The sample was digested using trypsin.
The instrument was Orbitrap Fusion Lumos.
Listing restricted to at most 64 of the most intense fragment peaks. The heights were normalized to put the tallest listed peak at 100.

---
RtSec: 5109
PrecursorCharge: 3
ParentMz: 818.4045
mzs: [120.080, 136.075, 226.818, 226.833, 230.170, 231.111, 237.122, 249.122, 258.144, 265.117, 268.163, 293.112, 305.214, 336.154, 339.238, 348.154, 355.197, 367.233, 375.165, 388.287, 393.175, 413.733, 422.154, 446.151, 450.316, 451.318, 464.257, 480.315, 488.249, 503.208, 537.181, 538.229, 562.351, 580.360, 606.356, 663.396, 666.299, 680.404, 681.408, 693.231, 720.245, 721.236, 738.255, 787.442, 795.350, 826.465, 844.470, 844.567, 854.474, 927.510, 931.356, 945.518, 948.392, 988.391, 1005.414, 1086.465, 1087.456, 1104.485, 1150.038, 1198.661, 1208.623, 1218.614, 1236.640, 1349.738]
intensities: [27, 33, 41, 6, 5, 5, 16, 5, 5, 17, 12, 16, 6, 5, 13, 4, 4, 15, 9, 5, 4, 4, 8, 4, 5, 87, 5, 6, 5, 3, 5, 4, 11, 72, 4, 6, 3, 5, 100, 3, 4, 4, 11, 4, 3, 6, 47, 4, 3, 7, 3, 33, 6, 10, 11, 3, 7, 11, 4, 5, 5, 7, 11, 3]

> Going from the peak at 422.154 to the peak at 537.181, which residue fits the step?
A residue mass of 115.027, that of aspartate (D), matches the observed gap of 115.027.

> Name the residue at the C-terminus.
Lysine, written K.

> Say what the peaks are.
y1: 451.318
y2: 580.360
y3: 681.408
y4: 844.470
y5: 945.518
y8: 1236.640
b2: 293.112
b3: 422.154
b4: 537.181
b6: 738.255
b8: 948.392
b9: 1005.414
b10: 1104.485
y2-H2O: 562.351
y3-H2O: 663.396
y4-H2O: 826.465
y4-H2O(2+): 413.733
y5-H2O: 927.510
y5-H2O(2+): 464.257
b6-H2O: 720.245
b6-NH3: 721.236
b8-NH3: 931.356
b9-NH3: 988.391
b10-H2O: 1086.465
b10-NH3: 1087.456
a2: 265.117
int. FT-H2O: 231.111
int. FT: 249.122
int. IGS: 258.144
int. PLG: 268.163
int. SFT: 336.154
int. SPLG: 355.197
int. PLGV: 367.233
int. GSFT: 393.175
int. EDNS: 446.151
int. PLGVI: 480.315
imm. F: 120.080
imm. Y: 136.075
tag ion: 305.214

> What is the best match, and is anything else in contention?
{"YEEDNSPLGVIGSFTYTEK(+304.21)": "high, 99%"}

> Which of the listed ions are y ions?
y1, y2, y3, y4, y5 and y8.

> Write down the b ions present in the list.
b2, b3, b4, b6, b8, b9 and b10.

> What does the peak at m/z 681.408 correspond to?
The ion observed at m/z 681.408 is y3. It represents the last 3 residues (TEK), charge 1+.